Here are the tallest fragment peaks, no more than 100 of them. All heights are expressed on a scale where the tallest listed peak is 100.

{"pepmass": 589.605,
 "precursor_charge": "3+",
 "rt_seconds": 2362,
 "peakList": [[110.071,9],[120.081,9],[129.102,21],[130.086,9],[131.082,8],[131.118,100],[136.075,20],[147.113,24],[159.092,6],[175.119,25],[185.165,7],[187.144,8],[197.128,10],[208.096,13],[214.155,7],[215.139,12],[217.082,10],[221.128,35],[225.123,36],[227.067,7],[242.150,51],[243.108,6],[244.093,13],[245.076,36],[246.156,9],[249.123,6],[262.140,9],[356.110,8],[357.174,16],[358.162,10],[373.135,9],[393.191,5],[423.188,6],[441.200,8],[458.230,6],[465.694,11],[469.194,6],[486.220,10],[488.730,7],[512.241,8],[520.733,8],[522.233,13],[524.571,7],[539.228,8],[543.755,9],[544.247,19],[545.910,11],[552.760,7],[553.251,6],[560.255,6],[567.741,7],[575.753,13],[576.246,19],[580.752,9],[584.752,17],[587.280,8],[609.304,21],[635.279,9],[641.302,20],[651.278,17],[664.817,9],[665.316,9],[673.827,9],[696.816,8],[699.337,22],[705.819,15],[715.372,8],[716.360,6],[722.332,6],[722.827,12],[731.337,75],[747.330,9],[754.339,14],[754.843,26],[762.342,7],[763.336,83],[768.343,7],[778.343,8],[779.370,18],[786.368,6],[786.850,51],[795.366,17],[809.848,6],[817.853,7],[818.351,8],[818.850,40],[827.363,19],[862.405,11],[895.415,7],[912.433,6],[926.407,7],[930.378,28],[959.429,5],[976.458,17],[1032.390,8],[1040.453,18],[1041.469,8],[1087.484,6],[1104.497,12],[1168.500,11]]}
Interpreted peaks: 175.119: y1+ +R, 246.156: y2+ +A, 393.191: y3+ +M[Oxidation], 522.233: y4+ +E, 651.278: y5+ +E, 779.370: y6+ +K, 926.407: y7+ +M[Oxidation], 1040.453: y8+ +N, 520.733: y8++, 1168.500: y9+ +Q, 584.752: y9++, 641.302: y10++ +I, 705.819: y11++ +E, 763.336: y12++ +D, 827.363: y13++ +Q, 242.150: b2+ +LQ, 357.174: b3+ +D, 486.220: b4+ +E, 587.280: y5-CH4SO+, 715.372: y6-CH4SO+, 762.342: y6-NH3+, 862.405: y7-CH4SO+, 488.730: y8-CH4SO++, 552.760: y9-CH4SO++, 575.753: y9-H2O++, 576.246: y9-NH3++, 609.304: y10-CH4SO++, 696.816: y11-H2O++, 731.337: y12-CH4SO++, 754.339: y12-H2O++, 795.366: y13-CH4SO++, 818.351: y13-H2O++, 818.850: y13-NH3++, 225.123: b2-NH3+, 469.194: b4-NH3+, 214.155: a2+, 358.162: internal DEI, 373.135: internal QDE
First choice: LQDEIQNM[Oxidation]KEEM[Oxidation]AR - secure
Formula: C70H119N21O28S2
Monoisotopic mass: 1765.7975 Da
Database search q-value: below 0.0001
Order not shown by the fragments: none

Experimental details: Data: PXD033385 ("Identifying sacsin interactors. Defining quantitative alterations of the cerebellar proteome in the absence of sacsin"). Species listed for the study: Homo sapiens and Mus musculus. Proteolytic enzyme: trypsin. How were the ions fragmented? By HCD.